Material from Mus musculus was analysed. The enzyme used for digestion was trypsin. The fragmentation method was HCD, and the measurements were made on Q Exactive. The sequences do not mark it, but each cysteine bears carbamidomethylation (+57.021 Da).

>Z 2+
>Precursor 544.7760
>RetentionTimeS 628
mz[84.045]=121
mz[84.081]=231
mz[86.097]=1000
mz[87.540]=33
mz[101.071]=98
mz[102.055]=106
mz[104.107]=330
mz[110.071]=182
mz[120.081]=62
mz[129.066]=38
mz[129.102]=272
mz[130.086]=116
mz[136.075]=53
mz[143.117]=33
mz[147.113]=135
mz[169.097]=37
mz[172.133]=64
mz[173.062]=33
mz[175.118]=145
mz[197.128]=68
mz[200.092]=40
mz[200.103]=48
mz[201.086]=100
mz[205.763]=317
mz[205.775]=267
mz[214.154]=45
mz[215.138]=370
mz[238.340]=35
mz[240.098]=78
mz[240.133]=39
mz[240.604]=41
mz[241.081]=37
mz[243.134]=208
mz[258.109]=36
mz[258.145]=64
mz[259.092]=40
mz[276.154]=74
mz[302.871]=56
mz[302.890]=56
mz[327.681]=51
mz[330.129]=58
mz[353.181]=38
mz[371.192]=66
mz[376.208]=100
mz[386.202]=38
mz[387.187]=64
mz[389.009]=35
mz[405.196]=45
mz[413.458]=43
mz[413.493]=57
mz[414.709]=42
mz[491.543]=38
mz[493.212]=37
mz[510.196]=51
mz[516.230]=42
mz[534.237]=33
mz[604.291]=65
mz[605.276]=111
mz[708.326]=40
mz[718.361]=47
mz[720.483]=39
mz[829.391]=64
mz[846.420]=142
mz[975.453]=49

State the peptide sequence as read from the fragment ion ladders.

The neutral mass of the precursor (m/z 544.7760, 2+) is 1087.537 Da.

y series, C-terminal residue first, counted from water plus a proton (19.018):
y1 147.113: +128.095 = K
y2 276.154: +129.041 = possibly E
y3 405.196: +129.042 = E
y4 534.237: +129.041 = E
y5 605.276: +71.039 = A
y6 718.361: +113.085 = L/I
y7 846.420: +128.059 = Q
y8 975.453: +129.033 = E
Going from the last y ion to the whole peptide (MH+): 113.09 = L/I

We read the b series from the N-terminus, starting from a proton (1.007):
b2 243.134: +242.127 = a gap consistent with E + L/I, or K + N
b3 371.192: +128.058 = Q

These steps get as far as LEQLAEE<gap 129.041>K, leaving the gaps open. Read L as L or I.

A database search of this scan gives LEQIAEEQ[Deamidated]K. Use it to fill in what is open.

Gap 129.041 -> Q[Deamidated] (129.043)
Total: 1087.540 Da calculated, 1087.537 Da from the precursor.

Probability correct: 99%
Annotated peaks:
Imm-E-H2O: 84.045
Imm-K-NH3: 84.081
Imm-L/I: 86.097
Imm-Q: 101.071
Imm-E: 102.055
y1-H2O: 129.102
y1-NH3: 130.086
y1: 147.113
AE internal: 201.086
a2: 215.138
EQ-H2O internal: 240.098
EE-H2O internal: 241.081
b2: 243.134
EQ internal: 258.109
y2-H2O: 258.145
EE internal: 259.092
y2: 276.154
AEE internal: 330.129
b3-H2O: 353.181
b3: 371.192
y3-H2O: 387.187
y3: 405.196
y7-H2O++: 414.709
y4-H2O: 516.230
y4: 534.237
y5: 605.276
y6: 718.361
y7-NH3: 829.391
y7: 846.420
y8: 975.453